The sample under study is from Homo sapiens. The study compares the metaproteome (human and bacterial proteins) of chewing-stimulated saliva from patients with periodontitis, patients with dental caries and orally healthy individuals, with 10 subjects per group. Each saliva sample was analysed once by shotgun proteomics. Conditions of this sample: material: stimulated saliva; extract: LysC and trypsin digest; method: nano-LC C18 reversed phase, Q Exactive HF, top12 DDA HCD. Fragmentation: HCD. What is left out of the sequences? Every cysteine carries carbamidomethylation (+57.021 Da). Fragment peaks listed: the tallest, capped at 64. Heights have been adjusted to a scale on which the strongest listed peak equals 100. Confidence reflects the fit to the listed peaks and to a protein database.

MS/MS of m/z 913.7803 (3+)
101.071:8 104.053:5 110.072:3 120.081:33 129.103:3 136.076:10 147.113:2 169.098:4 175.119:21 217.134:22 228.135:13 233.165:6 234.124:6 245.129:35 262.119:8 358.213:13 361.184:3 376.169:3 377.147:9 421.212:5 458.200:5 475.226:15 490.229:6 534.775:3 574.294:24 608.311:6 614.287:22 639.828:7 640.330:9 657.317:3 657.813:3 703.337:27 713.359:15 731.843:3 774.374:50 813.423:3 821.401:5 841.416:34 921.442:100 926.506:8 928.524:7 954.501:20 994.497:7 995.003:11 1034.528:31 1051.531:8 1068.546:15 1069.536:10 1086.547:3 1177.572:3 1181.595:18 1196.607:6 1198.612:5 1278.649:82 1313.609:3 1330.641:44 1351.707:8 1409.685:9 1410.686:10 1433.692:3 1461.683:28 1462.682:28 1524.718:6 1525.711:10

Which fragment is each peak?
[(175.119, "y1"), (361.184, "y3"), (475.226, "y4"), (574.294, "y5"), (703.337, "y6"), (774.374, "y7"), (921.442, "y8"), (1034.528, "y9"), (1181.595, "y10"), (1278.649, "y11"), (639.828, "y11^2"), (1409.685, "y12"), (1524.718, "y13"), (614.287, "b6"), (713.359, "b7"), (841.416, "b8"), (421.212, "b8^2"), (954.501, "b9"), (1068.546, "b10"), (534.775, "b10^2"), (608.311, "b11^2"), (1330.641, "b12"), (1461.683, "b13"), (458.200, "y4-NH3"), (1313.609, "b12-NH3"), (657.317, "b12-NH3^2"), (129.103, "a2"), (813.423, "a8"), (926.506, "a9"), (1433.692, "a13"), (217.134, "PF-CO internal"), (228.135, "VQ internal"), (234.124, "NF-CO internal"), (245.129, "PF internal"), (262.119, "NF internal"), (358.213, "PFI internal"), (376.169, "MPF internal"), (377.147, "NFD internal"), (490.229, "LNFD internal"), (101.071, "imm Q"), (104.053, "imm M"), (120.081, "imm F"), (640.330, "y11^2+i"), (657.813, "b12-NH3^2+i"), (1410.686, "y12+i"), (1462.682, "b13+i"), (1525.711, "y13+i")]

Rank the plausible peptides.
GVREGDVQLNFDMPFIFAEVNADR
Confidence in the match: 0.99
Could also be: none

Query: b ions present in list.
b6, b7, b8, b9, b10, b11, b12 and b13.

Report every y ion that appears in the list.
y1, y3, y4, y5, y6, y7, y8, y9, y10, y11, y12 and y13.

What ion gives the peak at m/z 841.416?
m/z 841.416 is due to b8, that is, the first 8 residues (GVREGDVQ), charge 1+.

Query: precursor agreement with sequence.
By calculation the m/z is 913.7780, which means an error of +2.5 ppm.